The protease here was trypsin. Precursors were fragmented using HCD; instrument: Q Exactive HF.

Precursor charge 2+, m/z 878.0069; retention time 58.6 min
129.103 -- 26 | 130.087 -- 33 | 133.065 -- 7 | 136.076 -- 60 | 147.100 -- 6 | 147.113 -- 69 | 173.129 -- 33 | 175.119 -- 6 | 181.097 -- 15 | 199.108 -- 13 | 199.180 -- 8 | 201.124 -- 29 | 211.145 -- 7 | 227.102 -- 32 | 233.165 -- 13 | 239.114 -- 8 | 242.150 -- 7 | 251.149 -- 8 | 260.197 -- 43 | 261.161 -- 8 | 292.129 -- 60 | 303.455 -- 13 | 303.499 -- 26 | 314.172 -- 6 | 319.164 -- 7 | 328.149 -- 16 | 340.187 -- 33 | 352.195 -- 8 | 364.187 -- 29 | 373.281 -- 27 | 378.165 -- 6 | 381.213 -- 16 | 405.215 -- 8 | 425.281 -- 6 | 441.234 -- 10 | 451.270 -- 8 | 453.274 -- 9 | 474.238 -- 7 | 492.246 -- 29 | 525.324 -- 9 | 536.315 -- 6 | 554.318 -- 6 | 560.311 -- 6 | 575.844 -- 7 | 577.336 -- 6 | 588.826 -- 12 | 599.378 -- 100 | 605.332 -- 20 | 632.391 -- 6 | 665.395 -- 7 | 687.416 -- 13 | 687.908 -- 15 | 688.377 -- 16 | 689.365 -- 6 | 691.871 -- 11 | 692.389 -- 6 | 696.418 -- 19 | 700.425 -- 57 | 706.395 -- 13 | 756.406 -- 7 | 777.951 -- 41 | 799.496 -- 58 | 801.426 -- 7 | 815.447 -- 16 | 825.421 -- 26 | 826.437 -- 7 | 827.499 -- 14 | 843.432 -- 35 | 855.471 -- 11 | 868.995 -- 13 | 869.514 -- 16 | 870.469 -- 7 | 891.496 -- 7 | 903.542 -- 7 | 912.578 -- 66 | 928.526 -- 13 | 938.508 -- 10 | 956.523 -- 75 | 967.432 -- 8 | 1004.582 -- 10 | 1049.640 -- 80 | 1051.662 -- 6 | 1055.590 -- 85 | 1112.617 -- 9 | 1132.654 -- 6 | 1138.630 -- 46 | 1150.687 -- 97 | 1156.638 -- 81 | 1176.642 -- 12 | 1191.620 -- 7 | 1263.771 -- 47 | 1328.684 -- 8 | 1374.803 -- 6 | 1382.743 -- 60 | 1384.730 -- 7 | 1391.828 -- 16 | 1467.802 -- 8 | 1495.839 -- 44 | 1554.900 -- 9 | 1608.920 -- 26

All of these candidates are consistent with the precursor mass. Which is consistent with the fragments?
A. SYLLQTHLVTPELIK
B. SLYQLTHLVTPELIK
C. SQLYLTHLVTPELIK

B = SLYQLTHLVTPELIK.

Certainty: very strong
Assignments:
y1: 147.113
y2: 260.197
y3: 373.281
y5: 599.378
y6: 700.425
y7: 799.496
y8: 912.578
y9: 1049.640
y9^2: 525.324
y10: 1150.687
y10^2: 575.844
y11: 1263.771
y11^2: 632.391
y12: 1391.828
y12^2: 696.418
y13: 1554.900
y13^2: 777.951
b2: 201.124
b3: 364.187
b4: 492.246
b5: 605.332
b7: 843.432
b8: 956.523
b9: 1055.590
b10: 1156.638
b12: 1382.743
b12^2: 691.871
y1-H2O: 129.103
y1-NH3: 130.087
y12-NH3: 1374.803
y12-H2O^2: 687.416
y12-NH3^2: 687.908
b4-H2O: 474.238
b7-H2O: 825.421
b8-H2O: 938.508
b10-H2O: 1138.630
a2: 173.129
a5: 577.336
a7: 815.447
a8: 928.526
p-H2O^2: 868.995
internal-TP-H2O: 181.097
internal-TP: 199.108
internal-PE: 227.102
internal-TH: 239.114
internal-QL: 242.150
internal-HL: 251.149
internal-YQ: 292.129
internal-TPE: 328.149
internal-PEL: 340.187
internal-LYQ: 405.215
internal-TPEL: 441.234
internal-THLV: 451.270
internal-PELI: 453.274
imm Y: 136.076